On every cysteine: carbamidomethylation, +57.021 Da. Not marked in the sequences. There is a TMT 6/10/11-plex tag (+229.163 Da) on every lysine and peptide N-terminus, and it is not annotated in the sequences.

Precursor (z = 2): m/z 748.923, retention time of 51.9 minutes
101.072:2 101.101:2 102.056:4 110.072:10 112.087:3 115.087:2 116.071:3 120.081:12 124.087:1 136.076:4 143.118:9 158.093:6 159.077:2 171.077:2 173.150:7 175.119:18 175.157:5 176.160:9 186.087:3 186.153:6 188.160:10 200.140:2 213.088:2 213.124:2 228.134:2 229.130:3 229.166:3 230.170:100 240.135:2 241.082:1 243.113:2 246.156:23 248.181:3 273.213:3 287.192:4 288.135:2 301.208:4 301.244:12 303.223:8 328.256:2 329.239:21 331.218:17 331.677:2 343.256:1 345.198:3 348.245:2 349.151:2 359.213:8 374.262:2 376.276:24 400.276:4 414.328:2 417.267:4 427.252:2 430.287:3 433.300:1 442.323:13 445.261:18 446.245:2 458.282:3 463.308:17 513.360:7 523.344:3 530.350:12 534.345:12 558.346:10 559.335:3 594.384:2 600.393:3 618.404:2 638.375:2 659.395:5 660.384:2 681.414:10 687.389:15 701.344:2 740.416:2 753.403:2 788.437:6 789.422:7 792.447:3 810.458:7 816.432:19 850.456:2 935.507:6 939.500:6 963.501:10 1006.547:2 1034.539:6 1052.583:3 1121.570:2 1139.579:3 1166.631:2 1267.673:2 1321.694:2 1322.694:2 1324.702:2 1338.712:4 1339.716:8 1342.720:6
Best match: TNLEEFASK (very high, 99%)
Modified residues: only the fixed ones | Share of listed intensity explained: 53% | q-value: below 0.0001 | Taxon: Mus musculus | Residues the ladder does not order: none
Annotation:
  102.06 E immonium
  120.08 F immonium
  230.17 cleaved tag
  303.22 a1
  331.22 b1
  376.28 y1
  417.27 a2
  427.25 b2-H2O
  445.26 b2
  463.31 y2
  530.35 a3
  534.35 y3
  558.35 b3
  659.40 a4
  681.41 y4
  687.39 b4
  740.42 p-NH3++
  788.44 a5
  792.45 y5-H2O
  810.46 y5
  816.43 b5
  935.51 a6
  939.50 y6
  963.50 b6
  1006.55 a7
  1034.54 b7
  1052.58 y7
  1121.57 b8
  1166.63 y8

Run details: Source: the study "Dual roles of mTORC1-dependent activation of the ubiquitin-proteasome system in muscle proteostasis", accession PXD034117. The material is from Mus musculus. Sample conditions: material: skeletal muscle. The sample was digested using trypsin. Measurements were performed with Q Exactive HF as the instrument.